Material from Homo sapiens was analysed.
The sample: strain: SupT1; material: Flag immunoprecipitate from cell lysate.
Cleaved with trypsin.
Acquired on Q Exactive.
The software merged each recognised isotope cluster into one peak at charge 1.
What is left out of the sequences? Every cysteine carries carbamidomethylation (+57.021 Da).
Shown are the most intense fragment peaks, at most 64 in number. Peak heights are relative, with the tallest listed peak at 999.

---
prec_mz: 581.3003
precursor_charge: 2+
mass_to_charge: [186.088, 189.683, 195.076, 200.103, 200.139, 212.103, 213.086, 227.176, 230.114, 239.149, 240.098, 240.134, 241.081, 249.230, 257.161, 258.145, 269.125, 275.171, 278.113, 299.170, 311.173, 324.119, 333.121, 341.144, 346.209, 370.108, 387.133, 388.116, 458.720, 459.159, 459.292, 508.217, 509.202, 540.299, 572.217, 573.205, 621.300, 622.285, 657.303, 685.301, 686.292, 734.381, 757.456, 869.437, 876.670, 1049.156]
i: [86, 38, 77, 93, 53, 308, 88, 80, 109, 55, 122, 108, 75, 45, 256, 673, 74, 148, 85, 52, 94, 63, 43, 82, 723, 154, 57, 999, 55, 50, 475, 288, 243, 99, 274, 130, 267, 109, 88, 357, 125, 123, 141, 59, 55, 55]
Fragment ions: {"int. AN": 186.088, "int. AQ": 200.103, "int. IL": 227.176, "a2": 230.114, "b2-H2O": 240.098, "b2-NH3": 241.081, "y2-H2O": 257.161, "y2-NH3": 258.145, "y2": 275.171, "int. ANI": 299.170, "int. M[Oxidation]AN": 333.121, "b3-CH4SO": 341.144, "y3": 346.209, "b3-H2O": 387.133, "b3-NH3": 388.116, "b4-NH3": 459.159, "y4": 459.292, "b5-H2O": 572.217, "b5-NH3": 573.205, "b6-H2O": 685.301, "b6-NH3": 686.292, "y7": 757.456}
Best match: QEM[Oxidation]ANILAQK
Conf.: good, 90%
Competing matches: none
Calculated monoisotopic mass: 1160.5860 Da
Share of listed intensity explained: 66%
Protein: Engulfment and cell motility protein 1 (ELMO1, Q92556)
Organism: Homo sapiens
Residues whose order the peaks leave open: Q1-M3, A4-I6, Q9-K10